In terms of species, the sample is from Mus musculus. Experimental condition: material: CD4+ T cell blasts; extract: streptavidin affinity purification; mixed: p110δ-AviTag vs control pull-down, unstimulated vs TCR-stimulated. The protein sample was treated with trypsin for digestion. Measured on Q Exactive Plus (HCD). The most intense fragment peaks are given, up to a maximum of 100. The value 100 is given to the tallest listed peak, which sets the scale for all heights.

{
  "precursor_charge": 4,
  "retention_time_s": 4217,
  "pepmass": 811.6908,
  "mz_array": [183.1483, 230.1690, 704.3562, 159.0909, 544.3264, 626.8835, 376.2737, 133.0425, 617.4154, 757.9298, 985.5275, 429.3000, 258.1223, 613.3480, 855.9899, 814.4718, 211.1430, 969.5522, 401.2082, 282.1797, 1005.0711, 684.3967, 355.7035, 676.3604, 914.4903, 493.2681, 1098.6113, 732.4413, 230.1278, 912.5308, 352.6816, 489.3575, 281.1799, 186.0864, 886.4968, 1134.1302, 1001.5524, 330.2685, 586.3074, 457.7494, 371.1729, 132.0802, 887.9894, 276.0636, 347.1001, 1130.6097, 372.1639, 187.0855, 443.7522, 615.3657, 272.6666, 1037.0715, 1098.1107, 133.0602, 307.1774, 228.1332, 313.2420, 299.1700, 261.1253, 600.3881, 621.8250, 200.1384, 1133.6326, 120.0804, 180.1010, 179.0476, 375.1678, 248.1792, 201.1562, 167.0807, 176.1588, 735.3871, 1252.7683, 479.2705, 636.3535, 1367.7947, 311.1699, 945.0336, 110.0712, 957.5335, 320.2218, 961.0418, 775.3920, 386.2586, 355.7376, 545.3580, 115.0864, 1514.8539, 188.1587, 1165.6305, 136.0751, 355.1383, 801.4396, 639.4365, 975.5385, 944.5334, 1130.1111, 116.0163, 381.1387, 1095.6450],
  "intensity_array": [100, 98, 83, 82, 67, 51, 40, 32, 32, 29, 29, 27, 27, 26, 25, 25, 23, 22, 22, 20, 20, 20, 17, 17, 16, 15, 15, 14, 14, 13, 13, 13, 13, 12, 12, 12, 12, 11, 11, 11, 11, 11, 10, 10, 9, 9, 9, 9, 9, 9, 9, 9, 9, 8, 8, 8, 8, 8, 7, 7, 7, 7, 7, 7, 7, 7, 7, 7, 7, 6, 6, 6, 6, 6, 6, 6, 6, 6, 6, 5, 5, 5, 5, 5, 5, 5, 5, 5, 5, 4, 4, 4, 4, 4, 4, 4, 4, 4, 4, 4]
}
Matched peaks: 376.2737 is y1, 489.3575 is y2, 617.4154 is y3, 732.4413 is y4, 545.3580 is y5^2+, 1252.7683 is y6, 626.8835 is y6^2+, 1367.7947 is y7, 684.3967 is y7^2+, 1514.8539 is y8, 757.9298 is y8^2+, 814.4718 is y9^2+, 887.9894 is y10^2+, 944.5334 is y11^2+, 1001.5524 is y12^2+, 1037.0715 is y13^2+, 1130.1111 is y14^2+, 1165.6305 is y15^2+, 429.3000 is b2, 544.3264 is b3, 272.6666 is b3^2+, 704.3562 is b4, 352.6816 is b4^2+, 401.2082 is b5^2+, 914.4903 is b6, 457.7494 is b6^2+, 985.5275 is b7, 493.2681 is b7^2+, 586.3074 is b8^2+, 621.8250 is b9^2+, 735.3871 is b11^2+, 600.3881 is y3-17, 855.9899 is y10-64^2+, 912.5308 is y11-64^2+, 969.5522 is y12-64^2+, 1005.0711 is y13-64^2+, 1098.1107 is y14-64^2+, 1133.6326 is y15-64^2+, 330.2685 is a1, 676.3604 is a4, 886.4968 is a6, 957.5335 is a7, 183.1483 is internal-PI-28, 186.0864 is internal-AN, 200.1384 is internal-NL-28, 211.1430 is internal-PI, 228.1332 is internal-NL, 230.1278 is internal-AW-28, 258.1223 is internal-AW, 261.1253 is internal-LM(ox), 276.0636 is internal-DC(cam), 282.1797 is internal-PIA, 299.1700 is internal-ANL, 347.1001 is internal-ADC(cam), 371.1729 is internal-C(cam)PI, 372.1639 is internal-WAN, 375.1678 is internal-NLM(ox), 636.3535 is internal-DYK(tmt), 120.0804 is F immonium, 133.0425 is C(cam) immonium, 136.0751 is Y immonium, 159.0909 is W immonium, 230.1690 is whole tag, 945.0336 is y11^2+ iso1, 1098.6113 is y14-64^2+ iso1, 1130.6097 is y14^2+ iso1, 1134.1302 is y15-64^2+ iso1
Proposed peptide: K(tmt)ADC(cam)PIAWANLM(ox)LFDYK(tmt)DQLK(tmt)
Confidence: secure
Alternatives: none
Molecular formula: C140[13C]12H238N31[15N]3O39S2
Calculated mass: 3242.7440 Da
Error: -3.1 ppm
Share of listed intensity explained: 84%
Measured neutral mass: 3242.734 Da
Order not shown by the fragments: K1-A2